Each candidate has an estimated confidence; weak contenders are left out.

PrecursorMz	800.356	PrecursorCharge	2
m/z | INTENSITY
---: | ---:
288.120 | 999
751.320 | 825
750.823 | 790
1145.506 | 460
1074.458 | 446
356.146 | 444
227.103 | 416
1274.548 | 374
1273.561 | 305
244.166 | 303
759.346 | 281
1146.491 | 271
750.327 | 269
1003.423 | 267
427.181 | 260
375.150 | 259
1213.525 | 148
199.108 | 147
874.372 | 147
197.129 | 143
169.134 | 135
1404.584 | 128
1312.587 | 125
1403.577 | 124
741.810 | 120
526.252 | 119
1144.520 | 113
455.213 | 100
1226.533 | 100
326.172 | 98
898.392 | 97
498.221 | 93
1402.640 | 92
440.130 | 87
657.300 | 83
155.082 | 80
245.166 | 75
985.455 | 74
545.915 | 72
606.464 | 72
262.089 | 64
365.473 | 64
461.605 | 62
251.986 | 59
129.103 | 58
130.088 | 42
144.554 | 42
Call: VPEEAAQ(deam)DRPMSPGD
How sure: firm
Elemental formula: C65H102N18O27S | Calculated monoisotopic mass: 1598.6883 Da | Explained intensity: 74% | Backbone bonds with an ion: 10 of 14 | From protein: Probable splicing factor YJU2B (YJU2B, P13994) | Protein positions: 321-335 | Taxon: Homo sapiens | Order not fixed by the main ion series: R9-M11, P13-D15
Assignments: 288.120 y3, 751.320 y14(2+) 13C, 750.823 y14(2+), 1145.506 y11, 1074.458 y10, 356.146 internal-PEE, 227.103 internal-PE, 1274.548 y12, 759.346 y7, 1003.423 y9, 427.181 internal-PEEA, 375.150 y4, 199.108 internal-PE-28, 874.372 y8, 197.129 b2, 169.134 a2, 1404.584 y13 13C, 1312.587 b12, 1403.577 y13, 741.810 y14-18(2+), 526.252 b5, 455.213 b4, 326.172 b3, 498.221 internal-PEEAA, 155.082 internal-PG

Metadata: organism=Homo sapiens. Fragmentation | HCD.